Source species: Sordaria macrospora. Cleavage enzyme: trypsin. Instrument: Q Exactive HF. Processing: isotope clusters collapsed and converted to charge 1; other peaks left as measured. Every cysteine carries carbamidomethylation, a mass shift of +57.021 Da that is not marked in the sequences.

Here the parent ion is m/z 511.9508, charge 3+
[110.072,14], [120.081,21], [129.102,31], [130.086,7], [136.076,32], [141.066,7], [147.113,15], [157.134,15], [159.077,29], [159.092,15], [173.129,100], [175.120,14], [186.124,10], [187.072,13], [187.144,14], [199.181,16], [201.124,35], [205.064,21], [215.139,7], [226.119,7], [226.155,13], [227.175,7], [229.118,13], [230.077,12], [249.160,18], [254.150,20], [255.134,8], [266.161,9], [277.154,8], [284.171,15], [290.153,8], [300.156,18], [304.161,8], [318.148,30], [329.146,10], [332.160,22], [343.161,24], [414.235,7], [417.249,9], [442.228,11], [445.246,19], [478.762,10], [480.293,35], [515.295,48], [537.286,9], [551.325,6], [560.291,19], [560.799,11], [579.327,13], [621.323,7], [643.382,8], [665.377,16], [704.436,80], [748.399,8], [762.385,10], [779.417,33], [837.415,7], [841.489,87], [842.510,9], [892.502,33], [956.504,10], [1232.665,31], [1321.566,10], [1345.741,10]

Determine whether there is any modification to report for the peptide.
No reportable modification.

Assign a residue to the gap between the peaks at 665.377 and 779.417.
Observed 114.040, residue mass 114.043, matched to asparagine (N).

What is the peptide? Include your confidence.
#1 TVLDNVLNNAPVHK [0.99]

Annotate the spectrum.
mz,ion
110.072,H immonium
129.102,y1-H2O+
130.086,y1-NH3+
147.113,y1+
173.129,a2+
201.124,b2+
266.161,y2-H2O+
284.171,y2+
329.146,int(DNV)
343.161,int(LDN)
442.228,int(VLDN)
445.246,y12+++
480.293,y4+
665.377,y6+
762.385,y7-NH3+
779.417,y7+
892.502,y8+
1232.665,b12-H2O+